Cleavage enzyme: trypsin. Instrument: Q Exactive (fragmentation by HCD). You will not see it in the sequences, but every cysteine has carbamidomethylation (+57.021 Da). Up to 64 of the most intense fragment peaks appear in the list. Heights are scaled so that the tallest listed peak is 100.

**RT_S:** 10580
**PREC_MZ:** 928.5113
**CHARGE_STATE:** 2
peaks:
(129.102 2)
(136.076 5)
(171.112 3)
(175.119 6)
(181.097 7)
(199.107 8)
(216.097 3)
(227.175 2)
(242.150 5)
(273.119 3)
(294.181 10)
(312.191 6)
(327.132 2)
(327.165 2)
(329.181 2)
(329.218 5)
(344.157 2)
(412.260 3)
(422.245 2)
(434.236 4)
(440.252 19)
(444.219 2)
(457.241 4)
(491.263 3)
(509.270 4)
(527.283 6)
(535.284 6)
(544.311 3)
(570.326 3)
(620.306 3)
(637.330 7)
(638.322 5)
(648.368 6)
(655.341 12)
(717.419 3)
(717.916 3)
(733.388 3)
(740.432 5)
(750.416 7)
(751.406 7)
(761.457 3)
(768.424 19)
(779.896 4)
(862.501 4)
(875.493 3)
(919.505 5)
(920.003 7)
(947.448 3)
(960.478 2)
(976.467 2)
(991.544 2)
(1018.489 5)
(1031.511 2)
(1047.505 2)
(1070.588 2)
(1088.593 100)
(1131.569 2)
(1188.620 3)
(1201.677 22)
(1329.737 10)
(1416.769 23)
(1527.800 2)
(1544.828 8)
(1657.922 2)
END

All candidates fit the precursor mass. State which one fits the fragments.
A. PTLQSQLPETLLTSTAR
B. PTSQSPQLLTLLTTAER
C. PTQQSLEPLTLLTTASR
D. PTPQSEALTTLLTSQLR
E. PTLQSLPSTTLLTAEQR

Final answer: A, PTLQSQLPETLLTSTAR.

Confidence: 99%
Interpreted peaks:
1088.593 → y10
1416.769 → y13
1201.677 → y11
768.424 → b7
440.252 → b4
655.341 → b6
1329.737 → y12
294.181 → b3-H2O
199.107 → b2
1544.828 → y14
920.003 → p-NH3++
181.097 → b2-H2O
637.330 → b6-H2O
750.416 → b7-H2O
535.284 → y5
175.119 → y1
648.368 → y6
527.283 → b5
312.191 → b3
740.432 → a7
242.150 → internal LQ
919.505 → p-H2O++
457.241 → internal LQSQ
862.501 → y8
509.270 → b5-H2O
434.236 → y4
171.112 → a2
761.457 → y7
216.097 → internal QS
227.175 → internal LL
991.544 → y9
344.157 → internal QSQ
329.181 → internal LQS
1527.800 → y14-NH3
422.245 → b4-H2O
1070.588 → y10-H2O
1657.922 → y15